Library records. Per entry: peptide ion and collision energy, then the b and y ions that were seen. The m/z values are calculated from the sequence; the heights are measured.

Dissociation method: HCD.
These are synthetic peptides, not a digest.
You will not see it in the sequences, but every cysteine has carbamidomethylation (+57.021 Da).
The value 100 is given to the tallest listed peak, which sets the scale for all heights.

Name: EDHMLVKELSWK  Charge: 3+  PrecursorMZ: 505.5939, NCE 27
147.113	42 y1+
333.192	10 y2+
382.136	8 b3+
395.727	41 y6++
420.224	41 y3+
445.261	18 y7++
501.803	20 y8++
513.176	18 b4+
533.308	58 y4+
567.323	36 y9++
626.260	47 b5+
635.852	35 y10++
662.351	100 y5+
684.834	10 b11++
693.366	30 y11++
725.329	42 b6+
790.446	37 y6+
889.514	8 y7+

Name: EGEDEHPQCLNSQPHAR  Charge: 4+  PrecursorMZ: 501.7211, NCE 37
175.119	12 y1+
187.071	5 b2+
192.111	3 y3++
240.638	17 y4++
246.156	10 y2+
348.183	2 y6++
383.215	11 y3+
405.204	2 y7++
480.268	100 y4+
563.590	1 y14+++
608.326	6 y5+
654.317	4 y11++
695.358	16 y6+
809.401	13 y7+
922.485	2 y8+
1082.516	4 y9+

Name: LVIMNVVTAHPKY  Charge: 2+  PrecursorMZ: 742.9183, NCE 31
182.081	6 y1+
213.160	100 b2+
310.176	8 y2+
326.244	40 b3+
407.229	41 y3+
408.224	4 y7++
457.284	3 b4+
544.288	15 y4+
571.327	9 b5+
580.300	10 y10++
615.325	10 y5+
636.842	17 y11++
670.396	7 b6+
686.376	2 y12++
716.373	27 y6+
815.441	49 y7+
914.509	19 y8+
1028.552	45 y9+
1078.608	3 b10+
1159.593	42 y10+
1272.677	26 y11+

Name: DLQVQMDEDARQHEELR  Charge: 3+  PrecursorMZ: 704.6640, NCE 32
175.119	12 y1+
229.118	22 b2+
288.203	15 y2+
357.177	22 b3+
417.246	6 y3+
456.245	6 b4+
484.257	4 y7++
519.776	45 y8++
546.288	3 y4+
577.289	9 y9++
641.810	31 y10++
683.347	5 y5+
699.324	23 y11++
764.844	50 y12++
828.873	84 y13++
878.408	100 y14++
942.437	39 y15++
1038.544	4 y8+
1755.808	3 y14+

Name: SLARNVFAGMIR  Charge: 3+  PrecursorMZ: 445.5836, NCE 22
175.119	4 y1+
201.123	18 b2+
210.125	1 y3++
271.656	1 b5++
274.155	8 y5++
288.203	5 y2+
321.190	17 b6++
347.689	7 y6++
394.724	8 b7++
419.243	7 y3+
428.262	1 b4+
430.243	4 b8++
476.265	64 y4+
532.295	4 y9++
542.305	10 b5+
547.302	98 y5+
567.814	100 y10++
580.816	1 b11++
624.356	5 y11++
641.373	53 b6+
694.370	27 y6+
788.441	15 b7+
859.478	1 b8+
916.500	1 b9+

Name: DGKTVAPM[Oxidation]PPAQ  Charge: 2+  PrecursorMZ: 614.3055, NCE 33
147.076	14 y1+
173.056	1 b2+
218.114	3 y2+
286.656	1 b6++
301.151	4 b3+
315.166	15 y3+
335.182	5 b7++
402.198	4 b4+
408.700	7 b8++
412.219	100 y4+
457.226	1 b9++
501.267	6 b5+
505.752	1 b10++
528.281	1 y10++
556.792	1 y11++
559.254	2 y5+
572.304	12 b6+
656.307	6 y6+
669.357	1 b7+
727.344	3 y7+
816.392	8 b8+
913.445	1 b9+
1081.535	1 b11+

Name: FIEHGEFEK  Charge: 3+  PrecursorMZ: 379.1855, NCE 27
147.113	34 y1+
212.116	1 y3++
261.160	5 b2+
264.134	5 b4++
276.155	9 y2+
292.645	1 b5++
357.166	2 b6++
373.677	100 y6++
390.202	1 b3+
423.224	19 y3+
438.198	44 y7++
494.740	71 y8++
527.261	1 b4+
552.266	6 y4+
584.283	1 b5+
609.288	57 y5+
713.325	11 b6+
746.347	30 y6+
860.394	5 b7+
875.389	9 y7+

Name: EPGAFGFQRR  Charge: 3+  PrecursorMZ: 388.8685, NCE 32
175.119	14 y1+
227.103	1 b2+
303.677	2 y4++
331.220	1 y2+
332.188	27 y5++
405.722	50 y6++
441.241	11 y7++
459.279	1 y3+
469.751	100 y8++
518.278	4 y9++
663.369	2 y5+
810.437	1 y6+

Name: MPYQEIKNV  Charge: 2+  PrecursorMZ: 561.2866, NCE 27
118.086	8 y1+
229.101	11 b2+
232.129	35 y2+
360.224	22 y3+
392.164	18 b3+
447.240	11 y7++
473.308	11 y4+
495.766	100 y8++
502.747	24 b8++
520.222	10 b4+
602.351	19 y5+
649.265	21 b5+
730.409	21 y6+
762.349	31 b6+
890.444	41 b7+
893.473	34 y7+
990.525	42 y8+
1004.487	6 b8+

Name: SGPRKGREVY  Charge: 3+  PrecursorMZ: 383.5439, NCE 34
145.061	14 b2+
182.081	31 y1+
434.741	35 b8++
484.275	12 b9++
502.785	100 y8++
531.296	96 y9++
623.315	9 y5+
751.410	8 y6+

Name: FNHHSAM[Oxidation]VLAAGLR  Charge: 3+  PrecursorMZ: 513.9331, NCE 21
175.119	5 y1+
244.153	3 y5++
262.119	6 b2+
288.203	3 y2+
300.695	5 y6++
345.224	16 y3+
347.656	6 b6++
399.178	3 b3+
416.262	34 y4+
421.174	44 b7++
423.747	8 y8++
470.708	84 b8++
487.299	100 y5+
502.781	4 y10++
527.250	64 b9++
536.236	5 b4+
562.769	31 b10++
571.311	6 y11++
598.287	9 b11++
600.383	46 y6+
639.840	12 y12++
694.306	6 b6+
696.862	5 y13++
699.451	17 y7+
841.341	3 b7+
940.409	6 b8+

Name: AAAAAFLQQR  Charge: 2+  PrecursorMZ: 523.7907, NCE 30
143.081	55 b2+
175.119	29 y1+
214.119	61 b3+
285.156	37 b4+
356.193	17 b5+
381.716	7 y6++
417.235	6 y7++
431.236	24 y3+
503.261	9 b6+
544.320	43 y4+
691.389	96 y5+
762.426	100 y6+
833.463	51 y7+
904.500	24 y8+

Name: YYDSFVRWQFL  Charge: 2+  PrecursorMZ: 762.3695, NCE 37
132.102	9 y1+
279.170	17 y2+
327.134	15 b2+
442.161	11 b3+
559.259	2 b8++
749.409	32 y5+
848.478	35 y6+
931.431	16 b7+
995.546	24 y7+
1082.578	70 y8+
1117.510	7 b8+
1197.605	100 y9+
1245.569	14 b9+
1360.668	21 y10+